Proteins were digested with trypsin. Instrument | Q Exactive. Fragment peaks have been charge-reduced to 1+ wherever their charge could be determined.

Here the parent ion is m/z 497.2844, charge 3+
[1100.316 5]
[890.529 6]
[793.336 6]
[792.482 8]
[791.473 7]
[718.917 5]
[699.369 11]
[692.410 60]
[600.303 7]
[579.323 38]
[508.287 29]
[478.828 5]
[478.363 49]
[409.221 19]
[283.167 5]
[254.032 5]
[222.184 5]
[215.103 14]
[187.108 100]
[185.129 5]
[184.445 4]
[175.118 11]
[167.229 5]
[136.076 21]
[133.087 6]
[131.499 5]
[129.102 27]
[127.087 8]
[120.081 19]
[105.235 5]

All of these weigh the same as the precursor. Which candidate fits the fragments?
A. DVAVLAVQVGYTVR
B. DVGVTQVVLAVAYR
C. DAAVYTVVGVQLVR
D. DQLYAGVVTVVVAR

DVGVTQVVLAVAYR, candidate B. For the b and y ions, the match counts are 2 for A, 10 for B, 1 for C and 1 for D.

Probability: 99%
Ion assignments: imm Y (136.076) | y1 (175.118) | int. LA (185.129) | a2 (187.108) | b2 (215.103) | y3 (409.221) | y4 (508.287) | y5 (579.323) | b6 (600.303) | y6 (692.410) | b7 (699.369) | y7 (791.473) | y8 (890.529)